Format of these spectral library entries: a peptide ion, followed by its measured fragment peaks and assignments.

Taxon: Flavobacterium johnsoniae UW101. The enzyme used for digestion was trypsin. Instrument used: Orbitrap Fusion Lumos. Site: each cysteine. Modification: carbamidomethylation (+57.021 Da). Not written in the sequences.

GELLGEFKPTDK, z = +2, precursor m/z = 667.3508
120.080:5 Imm-F
129.102:20 y1-H2O
130.086:6 y1-NH3
136.075:3
141.065:4
147.112:9 y1
159.076:13 a2
187.071:47 b2
199.180:9 internal LL-CO
227.175:5 internal LL
255.133:3
262.139:6 y2
272.160:9 a3
276.170:13 internal FK
282.144:3 b3-H2O
300.155:73 b3
314.134:3 internal PTD
332.145:3
334.138:6 internal GEF
357.176:5
363.186:5 y3
373.170:3
385.243:5
419.227:3
442.228:12 y4-H2O
447.223:5 internal LGEF
460.239:67 y4
517.778:20 y9 2+
570.324:3 y5-H2O
574.319:11 y10 2+
588.333:12 y5
735.400:23 y6
775.359:9
846.427:3 y7-H2O
864.441:11 y7
888.439:5
903.451:8 y8-H2O
921.463:100 y8
1034.546:37 y9
1147.629:7 y10
Confidence in the match: 99%

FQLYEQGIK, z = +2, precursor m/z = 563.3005
110.071:23
120.076:9
120.080:100 Imm-F
129.102:16 y1-H2O
130.086:7 y1-NH3
136.076:10 Imm-Y
147.113:20 y1
155.081:9
165.102:50
178.209:8
181.108:14
185.165:14
209.103:38
218.149:9
242.081:12
259.108:21 b2-NH3
276.134:49 b2
278.230:8
317.217:13 y3
338.161:7
402.271:11
445.278:13 y4
496.380:9
574.319:25 y5
589.298:9
591.281:11
613.274:18
660.338:8
714.753:8
726.358:8
737.383:49 y6
761.013:8
797.394:30
815.432:9
850.468:89 y7
910.480:8
912.519:17
919.526:32
961.502:16 y8-NH3
990.562:13
Confidence in the match: 99%

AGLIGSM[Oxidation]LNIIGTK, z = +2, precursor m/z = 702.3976
128.831:5
129.101:7 y1-H2O
150.178:6
155.455:6
168.624:6
178.218:13
197.128:12
199.180:17
205.321:6
242.149:100 b3
293.805:7
305.181:50 y3
327.238:17
337.891:7
341.217:9 internal LNI
374.448:7
418.265:33 y4
572.822:7 y11-H2O 2+
576.261:7
615.280:9
632.305:10
645.391:20 y6
693.647:7
758.474:20 y7
826.248:8
905.501:9 y8
907.211:8
928.544:19 y9-CH4SO
985.565:76 y10-CH4SO
992.539:19 y9
1031.553:14 y10-H2O
1049.563:97 y10
1098.650:14 y11-CH4SO
1163.644:8
Confidence in the match: 99%

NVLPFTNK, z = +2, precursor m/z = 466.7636
110.071:10
120.080:9 Imm-F
123.495:5
129.102:12 y1-H2O
136.075:16
139.617:5
147.113:7 y1
158.092:8
166.514:6
169.097:16
175.119:20
178.219:7
185.092:5
186.124:100 a2
204.134:10
205.413:7
210.499:7
214.118:43 b2
220.694:8
244.165:9
245.128:9 internal PF
261.661:10
268.167:8
288.203:7
303.665:8 y5 2+
311.312:7
327.202:11 b3
340.172:7
354.175:8
362.203:17 y3
385.173:10
416.262:10
509.273:7 y4
522.315:11
529.344:13
606.325:65 y5
626.357:8
701.400:8 y6-H2O
706.437:10
719.408:31 y6
Confidence in the match: 99%